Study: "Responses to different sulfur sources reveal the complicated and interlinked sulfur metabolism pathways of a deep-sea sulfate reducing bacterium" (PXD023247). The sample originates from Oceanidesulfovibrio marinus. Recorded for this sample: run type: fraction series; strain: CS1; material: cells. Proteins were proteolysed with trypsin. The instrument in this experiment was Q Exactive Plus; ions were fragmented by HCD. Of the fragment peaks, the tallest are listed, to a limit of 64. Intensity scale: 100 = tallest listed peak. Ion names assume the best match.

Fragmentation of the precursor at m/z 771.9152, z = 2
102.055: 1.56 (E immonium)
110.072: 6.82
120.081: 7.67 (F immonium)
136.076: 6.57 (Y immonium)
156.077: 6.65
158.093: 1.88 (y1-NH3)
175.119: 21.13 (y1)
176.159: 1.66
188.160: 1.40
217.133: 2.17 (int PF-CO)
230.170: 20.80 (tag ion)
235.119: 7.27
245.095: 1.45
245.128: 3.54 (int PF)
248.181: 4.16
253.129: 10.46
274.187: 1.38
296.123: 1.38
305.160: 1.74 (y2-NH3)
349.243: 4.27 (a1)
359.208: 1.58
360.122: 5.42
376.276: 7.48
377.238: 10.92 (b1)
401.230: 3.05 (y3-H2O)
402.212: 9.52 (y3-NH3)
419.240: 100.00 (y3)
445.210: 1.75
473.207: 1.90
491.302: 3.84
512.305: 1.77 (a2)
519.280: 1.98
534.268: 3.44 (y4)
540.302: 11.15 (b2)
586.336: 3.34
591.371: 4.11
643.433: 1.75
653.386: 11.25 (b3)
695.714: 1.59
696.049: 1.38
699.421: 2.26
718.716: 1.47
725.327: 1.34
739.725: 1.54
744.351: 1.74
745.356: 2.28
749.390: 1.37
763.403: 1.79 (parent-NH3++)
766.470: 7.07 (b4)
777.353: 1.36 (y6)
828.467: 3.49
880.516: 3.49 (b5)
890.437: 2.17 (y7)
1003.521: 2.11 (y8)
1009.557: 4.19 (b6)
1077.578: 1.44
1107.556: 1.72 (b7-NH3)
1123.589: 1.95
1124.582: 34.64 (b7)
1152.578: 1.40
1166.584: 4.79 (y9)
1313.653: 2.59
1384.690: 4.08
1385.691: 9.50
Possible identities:
1. [+229.1629]-FYLLNEDPFR (very strong, 99%)
PTMs: a TMT 6/10/11-plex tag on the N-terminus; Chemical formula: C71[13C]4H108N15[15N]O19; Monoisotopic mass: 1541.8081 Da; Precursor error: +5.0 ppm; Intensity explained: 71%; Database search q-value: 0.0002; Neutral mass: 1541.816 Da; Residues whose order the peaks leave open: P8-F9